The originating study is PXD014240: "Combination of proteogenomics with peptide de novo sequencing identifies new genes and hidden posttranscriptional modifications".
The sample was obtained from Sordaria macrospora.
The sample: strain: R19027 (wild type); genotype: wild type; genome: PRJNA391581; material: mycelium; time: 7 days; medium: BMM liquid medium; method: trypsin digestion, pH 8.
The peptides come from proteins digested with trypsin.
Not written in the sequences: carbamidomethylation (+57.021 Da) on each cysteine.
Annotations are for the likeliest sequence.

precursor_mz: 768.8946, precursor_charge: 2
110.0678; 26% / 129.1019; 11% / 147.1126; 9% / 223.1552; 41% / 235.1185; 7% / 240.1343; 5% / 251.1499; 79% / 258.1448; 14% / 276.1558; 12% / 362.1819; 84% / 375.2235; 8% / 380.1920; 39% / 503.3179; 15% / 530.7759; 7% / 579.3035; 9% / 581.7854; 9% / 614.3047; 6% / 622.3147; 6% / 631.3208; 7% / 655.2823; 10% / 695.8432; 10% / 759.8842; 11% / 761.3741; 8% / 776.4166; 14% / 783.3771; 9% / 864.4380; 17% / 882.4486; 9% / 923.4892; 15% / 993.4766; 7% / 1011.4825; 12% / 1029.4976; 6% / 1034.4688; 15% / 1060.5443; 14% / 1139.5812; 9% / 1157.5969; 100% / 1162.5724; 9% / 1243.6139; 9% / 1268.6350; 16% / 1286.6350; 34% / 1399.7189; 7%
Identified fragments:
ion	m/z
y1+ +K	147.1126
y2+ +E	276.1558
y3+ +V	375.2235
y4+ +K	503.3179
y7+ +SAD	776.4166
y8+ +F	923.4892
y9+ +H	1060.5443
y9++	530.7759
y10+ +P	1157.5969
y10++	579.3035
y11+ +E	1286.6350
y12+ +L	1399.7189
b2+ +HL	251.1499
b3+ +E	380.1920
b5+ +PH	614.3047
b6+ +F	761.3741
b9+ +SAD	1034.4688
b10+ +K	1162.5724
b10++	581.7854
b11++ +V	631.3208
b12++ +E	695.8432
y1-H2O+	129.1019
y2-H2O+	258.1448
y10-H2O+	1139.5812
y11-H2O+	1268.6350
b3-H2O+	362.1819
b11-H2O+	1243.6139
b11-H2O++	622.3147
a2+	223.1552
p-H2O++	759.8842
int. PH	235.1185
int. PHFSAD	655.2823
Possible identities:
- HLEPHFSADKVEK: high, 99%
PTMs: none
Elemental formula: C69H105N19O21
Bond coverage: 10 of 12
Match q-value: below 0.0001
Protein's organism: Sordaria macrospora
Precursor neutral mass: 1535.775 Da
Stretches of unproven order: S7-D9